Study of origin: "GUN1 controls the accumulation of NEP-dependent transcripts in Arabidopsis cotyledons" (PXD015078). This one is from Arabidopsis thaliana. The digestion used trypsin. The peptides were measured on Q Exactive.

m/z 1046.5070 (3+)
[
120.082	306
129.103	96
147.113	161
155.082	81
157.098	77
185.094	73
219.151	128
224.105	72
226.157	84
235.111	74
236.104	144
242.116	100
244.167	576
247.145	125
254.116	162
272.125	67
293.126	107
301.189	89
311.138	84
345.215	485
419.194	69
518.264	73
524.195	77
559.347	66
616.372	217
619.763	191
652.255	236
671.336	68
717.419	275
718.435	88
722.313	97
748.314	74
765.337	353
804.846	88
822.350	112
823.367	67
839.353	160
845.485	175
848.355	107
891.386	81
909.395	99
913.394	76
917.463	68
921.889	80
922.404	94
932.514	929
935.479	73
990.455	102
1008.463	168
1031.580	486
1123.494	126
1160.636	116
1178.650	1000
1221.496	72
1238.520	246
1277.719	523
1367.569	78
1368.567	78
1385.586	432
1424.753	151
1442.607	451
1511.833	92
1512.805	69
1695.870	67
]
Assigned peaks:
147.113 y1+ +K
244.167 y2+ +P
345.215 y3+ +T
559.347 y5+ +TL
616.372 y6+ +G
717.419 y7+ +T
845.485 y8+ +Q
932.514 y9+ +S
1031.580 y10+ +V
1178.650 y11+ +F
1277.719 y12+ +V
1511.833 y14+ +SF
524.195 b4+
652.255 b5+ +Q
765.337 b6+ +I
909.395 b8+ +GS
1008.463 b9+ +V
1123.494 b10+ +D
1238.520 b11+ +D
619.763 b11++
1385.586 b12+ +F
1442.607 b13+ +G
129.103 y1-H2O+
226.157 y2-H2O+
1160.636 y11-H2O+
748.314 b6-NH3+
891.386 b8-H2O+
990.455 b9-H2O+
1221.496 b11-NH3+
1367.569 b12-H2O+
1368.567 b12-NH3+
804.846 b15-H2O++
848.355 b16-H2O++
921.889 b17-H2O++
155.082 internal GP
157.098 internal PS-CO
185.094 internal PS
219.151 internal FV-CO
224.105 internal GPS-H2O
235.111 internal SF
242.116 internal GPS
247.145 internal FV
254.116 internal PSS-H2O
272.125 internal PSS
419.194 internal PSSF
518.264 internal PSSFV
120.082 imm F
Top hit: C(cam)PEHQIGSVDDFGPSSFVFVSQTGTLTPK [99%]
Monoisotopic mass: 3136.4812 Da
Precursor error: +5.7 ppm
Intensity explained: 86%
Bond coverage: 21 of 28
Protein match: Inosine-5'-monophosphate dehydrogenase 2 (At1g16350, Q9SA34)
Organism: Arabidopsis thaliana
Measured neutral mass: 3136.499 Da
Residues whose order the peaks leave open: C1-H4, G7-S8, P14-S15, S16-F17, T25-L26